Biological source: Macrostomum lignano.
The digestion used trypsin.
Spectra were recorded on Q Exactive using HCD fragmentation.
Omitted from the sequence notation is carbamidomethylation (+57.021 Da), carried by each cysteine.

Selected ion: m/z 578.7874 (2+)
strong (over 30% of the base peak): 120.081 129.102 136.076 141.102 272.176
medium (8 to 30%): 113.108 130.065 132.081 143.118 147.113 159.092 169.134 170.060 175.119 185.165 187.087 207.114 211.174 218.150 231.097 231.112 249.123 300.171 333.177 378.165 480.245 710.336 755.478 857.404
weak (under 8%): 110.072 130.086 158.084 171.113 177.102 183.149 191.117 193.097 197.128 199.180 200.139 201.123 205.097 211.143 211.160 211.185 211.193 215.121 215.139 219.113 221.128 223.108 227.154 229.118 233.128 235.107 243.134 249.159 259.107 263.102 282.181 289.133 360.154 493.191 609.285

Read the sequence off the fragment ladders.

The 2+ precursor ion, m/z 578.7874, has neutral mass 1155.560 Da.

y ladder, read from the C-terminal end, beginning with water plus a proton (19.018):
y1 147.113: +128.095 = K
y2 218.150: +71.037 = A
y3 333.177: +115.027 = D
y4 480.245: +147.068 = F
y5 609.285: +129.040 = E
y6 710.336: +101.051 = T
y7 857.404: +147.068 = F
From the last y ion to the whole peptide (MH+): 299.16 = a gap that fits L/I + W (order open)

The steps fix {299.16}FTEFDAK, where a mass stands for residues that they leave open.

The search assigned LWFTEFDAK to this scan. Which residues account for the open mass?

LW weighs 299.163, for the gap of 299.16.
Whole peptide: calculated 1155.560 Da, measured 1155.560.

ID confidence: high
Marked peaks: 120.081 = immonium F; 129.102 = y_1-H2O; 130.086 = y_1-NH3; 147.113 = y_1; 159.092 = immonium W; 200.139 = y_2-H2O; 201.123 = y_2-NH3; 218.150 = y_2; 272.176 = a_2; 300.171 = b_2; 333.177 = y_3; 360.154 = int. FTE-H2O; 378.165 = int. FTE; 480.245 = y_4; 493.191 = int. TEFD; 609.285 = y_5; 710.336 = y_6; 857.404 = y_7